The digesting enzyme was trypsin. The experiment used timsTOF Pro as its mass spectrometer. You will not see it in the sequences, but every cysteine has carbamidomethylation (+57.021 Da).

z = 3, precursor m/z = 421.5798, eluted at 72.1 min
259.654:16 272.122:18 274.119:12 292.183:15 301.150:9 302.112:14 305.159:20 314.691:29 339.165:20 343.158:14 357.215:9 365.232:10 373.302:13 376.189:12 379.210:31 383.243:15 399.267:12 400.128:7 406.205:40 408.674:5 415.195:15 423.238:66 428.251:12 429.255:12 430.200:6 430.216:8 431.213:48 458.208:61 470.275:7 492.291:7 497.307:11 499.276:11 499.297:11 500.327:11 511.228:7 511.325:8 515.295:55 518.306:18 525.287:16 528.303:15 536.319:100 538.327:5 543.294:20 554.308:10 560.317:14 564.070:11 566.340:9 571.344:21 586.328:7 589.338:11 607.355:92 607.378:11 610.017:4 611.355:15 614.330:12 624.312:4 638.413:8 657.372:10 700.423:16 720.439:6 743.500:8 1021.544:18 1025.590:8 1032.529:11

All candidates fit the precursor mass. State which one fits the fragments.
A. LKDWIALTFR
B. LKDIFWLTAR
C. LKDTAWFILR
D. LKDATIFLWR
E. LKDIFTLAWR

LKDWIALTFR, candidate A. Count the b and y ions that match: 7 for A, 2 for B, 2 for C, 3 for D and 2 for E.

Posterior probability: 0.99
Peak assignments:
m/z 536.319: y4
m/z 607.355: y5
m/z 423.238: y3
m/z 515.295: a4
m/z 406.205: y3-NH3
m/z 305.159: y2-NH3
m/z 543.294: b4
m/z 518.306: y4-H2O
m/z 1021.544: y8
m/z 259.654: y4-H2O 2+
m/z 525.287: b4-H2O
m/z 415.195: internal DWI
m/z 589.338: y5-H2O
m/z 357.215: b3
m/z 720.439: y6